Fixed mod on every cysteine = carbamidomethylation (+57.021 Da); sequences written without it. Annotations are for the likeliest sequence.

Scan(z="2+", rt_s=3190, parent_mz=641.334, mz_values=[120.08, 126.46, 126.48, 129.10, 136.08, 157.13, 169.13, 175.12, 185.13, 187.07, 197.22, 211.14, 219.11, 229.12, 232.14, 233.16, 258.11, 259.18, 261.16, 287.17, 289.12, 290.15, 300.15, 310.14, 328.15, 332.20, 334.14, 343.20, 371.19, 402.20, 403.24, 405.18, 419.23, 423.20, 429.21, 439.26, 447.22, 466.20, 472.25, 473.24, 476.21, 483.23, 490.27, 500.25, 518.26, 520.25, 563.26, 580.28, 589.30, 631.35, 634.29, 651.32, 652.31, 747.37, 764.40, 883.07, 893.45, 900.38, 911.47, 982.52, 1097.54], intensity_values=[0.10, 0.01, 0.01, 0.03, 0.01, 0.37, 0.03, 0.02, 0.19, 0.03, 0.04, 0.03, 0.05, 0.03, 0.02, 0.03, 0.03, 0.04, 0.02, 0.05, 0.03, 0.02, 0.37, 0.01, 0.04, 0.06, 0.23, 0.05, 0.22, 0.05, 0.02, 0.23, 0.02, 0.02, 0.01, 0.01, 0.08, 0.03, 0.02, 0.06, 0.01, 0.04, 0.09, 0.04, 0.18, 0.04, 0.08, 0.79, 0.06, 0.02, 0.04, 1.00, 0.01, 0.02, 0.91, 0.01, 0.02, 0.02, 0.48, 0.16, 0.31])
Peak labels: 175.12 = y1, 232.14 = y2, 483.23 = y5, 580.28 = y6, 651.32 = y7, 764.40 = y8, 911.47 = y9, 982.52 = y10, 1097.54 = y11, 185.13 = b2, 300.15 = b3, 371.19 = b4, 518.26 = b5, 631.35 = b6, 466.20 = y5-NH3, 563.26 = y6-NH3, 634.29 = y7-NH3, 500.25 = b5-H2O, 157.13 = a2, 343.20 = a4, 490.27 = a5, 187.07 = internal-DA, 219.11 = internal-AF, 229.12 = internal-ID, 233.16 = internal-FI-CO, 261.16 = internal-FI, 332.20 = internal-AFI, 334.14 = internal-DAF, 403.24 = internal-AFIA, 447.22 = internal-IDAF, 120.08 = Imm-F
Best hit: AIDAFIAPN[-17.0265]GPGR
Match probability: 70%
Observed mass: 1280.653 Da

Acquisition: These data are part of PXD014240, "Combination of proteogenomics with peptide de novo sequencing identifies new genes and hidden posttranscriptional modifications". The sample originates from Sordaria macrospora. The sample: strain: R19027 (wild type); genotype: wild type; genome: PRJNA391581; material: mycelium; time: 7 days; medium: BMM liquid medium; method: trypsin digestion, pH 8. The peptides result from digestion with trypsin.